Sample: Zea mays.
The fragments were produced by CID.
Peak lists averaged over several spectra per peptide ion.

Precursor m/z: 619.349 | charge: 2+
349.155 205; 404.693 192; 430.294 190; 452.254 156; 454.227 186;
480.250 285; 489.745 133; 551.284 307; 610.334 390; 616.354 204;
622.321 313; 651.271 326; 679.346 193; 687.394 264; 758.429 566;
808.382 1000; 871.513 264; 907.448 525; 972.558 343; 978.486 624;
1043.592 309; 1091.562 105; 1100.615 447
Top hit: HGATLAAGEVALK (prob. 99%)
Modifications: none
Formula: C54H92N16O17
Matched intensity: 96%
Annotated peaks: b_4-H2O 349.155, b_9^2 404.693, y_4 430.294, a_5 452.254, b_10^2 454.227, b_5 480.250, b_11^2 489.745, b_6 551.284, prec-H2O^2 610.334, y_6 616.354, b_7 622.321, b_8 679.346, y_7 687.394, y_8 758.429, b_9 808.382, y_9 871.513, b_10 907.448, y_10 972.558, b_11 978.486, y_11 1043.592, b_12 1091.562, y_12 1100.615